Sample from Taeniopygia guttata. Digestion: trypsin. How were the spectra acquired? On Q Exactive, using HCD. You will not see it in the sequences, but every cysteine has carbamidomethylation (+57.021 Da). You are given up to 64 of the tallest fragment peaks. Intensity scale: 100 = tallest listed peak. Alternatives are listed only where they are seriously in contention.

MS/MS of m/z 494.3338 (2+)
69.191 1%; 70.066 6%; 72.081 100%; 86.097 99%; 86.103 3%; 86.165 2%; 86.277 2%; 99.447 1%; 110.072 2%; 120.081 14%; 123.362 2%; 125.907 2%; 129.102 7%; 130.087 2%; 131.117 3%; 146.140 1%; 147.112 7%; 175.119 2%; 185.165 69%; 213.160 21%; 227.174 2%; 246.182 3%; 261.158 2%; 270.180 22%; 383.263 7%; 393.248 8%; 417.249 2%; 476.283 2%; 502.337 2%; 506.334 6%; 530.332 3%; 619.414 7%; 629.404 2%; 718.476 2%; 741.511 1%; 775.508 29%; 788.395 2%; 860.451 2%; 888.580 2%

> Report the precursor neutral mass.
Take the m/z, subtract 1.00728, multiply what remains by 2, and you get 986.653 Da.

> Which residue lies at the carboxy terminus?
Lysine, written K.

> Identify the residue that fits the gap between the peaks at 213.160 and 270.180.
Subtraction gives 57.020, which matches the residue mass of glycine (G) (57.021).

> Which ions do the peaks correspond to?
72.081 Imm-V, 86.097 Imm-L/I, 185.165 a2, 775.508 y7, 270.180 b3, 213.160 b2, 120.081 Imm-F, 393.248 y3, 383.263 int LGVL, 619.414 y5, 147.112 y1, 129.102 y1-H2O, 506.334 y4, 246.182 y2, 130.087 y1-NH3, 261.158 int LF, 888.580 y8, 718.476 y6, 227.174 int LL

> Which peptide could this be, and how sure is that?
VLGVLLFVK
Reliability: 0.99
Lower-ranked matches: n/a

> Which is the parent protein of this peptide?
Trafficking protein particle complex subunit 5 (TRAPPC5, A0A674HIE0), residues 82 to 90.